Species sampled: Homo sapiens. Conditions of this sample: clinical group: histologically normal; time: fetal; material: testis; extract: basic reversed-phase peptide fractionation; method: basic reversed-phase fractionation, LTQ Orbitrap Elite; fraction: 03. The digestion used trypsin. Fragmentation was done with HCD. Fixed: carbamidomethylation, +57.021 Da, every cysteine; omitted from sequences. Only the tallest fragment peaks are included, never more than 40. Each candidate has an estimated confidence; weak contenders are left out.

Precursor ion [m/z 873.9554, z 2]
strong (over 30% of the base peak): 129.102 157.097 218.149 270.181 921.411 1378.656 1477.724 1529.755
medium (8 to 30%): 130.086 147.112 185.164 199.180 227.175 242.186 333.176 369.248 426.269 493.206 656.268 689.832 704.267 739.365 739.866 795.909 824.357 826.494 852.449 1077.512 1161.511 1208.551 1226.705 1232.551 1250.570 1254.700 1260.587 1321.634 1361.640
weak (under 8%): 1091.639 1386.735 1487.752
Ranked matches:
1. (carb)-LIVGLMRPPAYCDAK	0.99
Chemical formula: C77H127N21O21S2; Calculated monoisotopic mass: 1745.8957 Da; Matched intensity: 88%; Backbone bonds with an ion: 13 of 14; Source protein: Annexin A6 (ANXA6, P08133); Protein's organism: Homo sapiens; Precursor neutral mass: 1745.896 Da
Ion assignments:
ion	m/z
y1	147.112
y2	218.149
y3	333.176
y4	493.206
y5	656.268
y7	824.357
y8	921.411
y9	1077.512
y10	1208.551
y11	1321.634
y12	1378.656
y12²⁺	689.832
y13	1477.724
y13²⁺	739.365
y14²⁺	795.909
b1	157.097
b2	270.181
b3	369.248
b4	426.269
b7	826.494
b10	1091.639
b11	1254.700
b13	1529.755
y1-NH3	130.086
y12-NH3	1361.640
a1	129.102
a2	242.186
a11	1226.705
PPAYCD internal	704.267
y13²⁺ 13C	739.866